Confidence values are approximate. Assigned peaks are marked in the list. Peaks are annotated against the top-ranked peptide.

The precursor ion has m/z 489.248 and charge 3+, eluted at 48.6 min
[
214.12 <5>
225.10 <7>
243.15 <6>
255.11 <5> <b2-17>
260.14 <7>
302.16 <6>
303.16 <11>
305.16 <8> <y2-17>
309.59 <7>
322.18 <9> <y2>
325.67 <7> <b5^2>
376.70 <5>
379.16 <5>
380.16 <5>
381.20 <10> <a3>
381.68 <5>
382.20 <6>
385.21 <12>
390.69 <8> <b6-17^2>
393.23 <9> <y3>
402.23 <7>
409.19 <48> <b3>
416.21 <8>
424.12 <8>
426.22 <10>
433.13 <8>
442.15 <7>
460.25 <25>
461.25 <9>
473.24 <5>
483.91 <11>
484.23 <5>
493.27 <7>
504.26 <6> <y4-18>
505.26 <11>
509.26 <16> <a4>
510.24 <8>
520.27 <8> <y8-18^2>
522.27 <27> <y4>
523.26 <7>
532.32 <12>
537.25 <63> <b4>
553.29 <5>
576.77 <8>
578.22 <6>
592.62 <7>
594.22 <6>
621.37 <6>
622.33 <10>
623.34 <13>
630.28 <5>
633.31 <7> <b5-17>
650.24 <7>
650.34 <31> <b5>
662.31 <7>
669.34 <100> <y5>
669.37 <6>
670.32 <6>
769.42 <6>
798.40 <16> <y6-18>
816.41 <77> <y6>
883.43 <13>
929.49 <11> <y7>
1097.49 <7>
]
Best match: RDHQLFFEAFR
Est. probability: 99%
Chemical formula: C68H96N20O17
Backbone bonds with an ion: 7 of 10
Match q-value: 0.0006

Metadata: The specimen is from Adineta vaga. Experimental condition: material: whole animal soluble protein extract. Proteins were digested with trypsin. Instrument used: timsTOF Pro.